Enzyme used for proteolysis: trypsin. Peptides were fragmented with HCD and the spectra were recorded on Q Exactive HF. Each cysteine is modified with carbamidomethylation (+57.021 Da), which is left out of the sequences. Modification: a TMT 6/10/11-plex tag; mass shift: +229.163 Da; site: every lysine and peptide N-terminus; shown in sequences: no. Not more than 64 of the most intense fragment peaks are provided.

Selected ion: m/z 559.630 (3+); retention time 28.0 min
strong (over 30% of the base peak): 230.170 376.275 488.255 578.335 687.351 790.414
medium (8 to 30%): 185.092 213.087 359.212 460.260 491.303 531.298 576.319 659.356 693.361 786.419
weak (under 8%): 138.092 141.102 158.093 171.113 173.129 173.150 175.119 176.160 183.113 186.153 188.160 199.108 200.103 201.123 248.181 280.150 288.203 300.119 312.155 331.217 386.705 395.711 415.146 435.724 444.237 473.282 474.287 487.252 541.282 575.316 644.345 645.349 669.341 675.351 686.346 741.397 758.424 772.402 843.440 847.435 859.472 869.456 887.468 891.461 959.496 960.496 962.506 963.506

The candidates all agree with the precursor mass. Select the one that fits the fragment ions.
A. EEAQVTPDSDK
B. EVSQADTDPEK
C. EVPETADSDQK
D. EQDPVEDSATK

A, sequence EEAQVTPDSDK.

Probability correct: 99%
Annotation:
171.11 int. TP-CO
173.13 int. VT-CO
183.11 int. VT-H2O
185.09 int. PD-CO
199.11 int. TP
200.10 int. AQ
201.12 int. VT
213.09 int. PD
230.17 cleaved tag
300.12 int. PDS
331.22 a1
359.21 b1
376.28 y1
386.71 y5-H2O++
395.71 y5++
415.15 int. PDSD
460.26 a2
487.25 y7-NH3++
488.26 b2
491.30 y2
531.30 a3
541.28 b3-H2O
578.34 y3
659.36 a4
669.34 b4-H2O
675.35 y4-H2O
687.35 b4
693.36 y4
758.42 a5
772.40 y5-H2O
786.42 b5
790.41 y5
859.47 a6
869.46 b6-H2O
887.47 b6
891.46 y6